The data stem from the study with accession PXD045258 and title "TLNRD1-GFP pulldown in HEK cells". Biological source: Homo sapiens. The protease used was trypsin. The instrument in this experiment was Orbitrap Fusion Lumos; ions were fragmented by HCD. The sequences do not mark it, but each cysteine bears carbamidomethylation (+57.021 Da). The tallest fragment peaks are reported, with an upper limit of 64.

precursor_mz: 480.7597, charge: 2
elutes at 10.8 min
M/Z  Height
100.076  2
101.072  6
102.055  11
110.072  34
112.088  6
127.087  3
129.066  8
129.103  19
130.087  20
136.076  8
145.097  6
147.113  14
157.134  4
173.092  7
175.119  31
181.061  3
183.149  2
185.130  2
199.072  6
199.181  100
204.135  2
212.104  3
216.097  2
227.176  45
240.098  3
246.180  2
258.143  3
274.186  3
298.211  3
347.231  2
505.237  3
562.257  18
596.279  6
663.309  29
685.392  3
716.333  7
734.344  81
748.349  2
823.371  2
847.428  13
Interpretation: LLATGSQDR (0.99)
PTMs: none; Matched intensity: 69%; Bond coverage: 6 of 8; Source protein: Transducin beta-like protein 3 (TBL3, Q12788); Measured neutral mass: 959.505 Da; Residues the ladder does not order: S6-D8
Ions assigned: 101.07 imm. Q, 112.09 imm. R-NH3, 145.10 int. AT-CO, 157.13 int. LA-CO, 173.09 int. AT, 175.12 y1, 185.13 int. LA, 199.18 a2, 216.10 int. SQ, 227.18 b2, 298.21 b3, 505.24 y4, 562.26 y5, 663.31 y6, 716.33 y7-H2O, 734.34 y7, 847.43 y8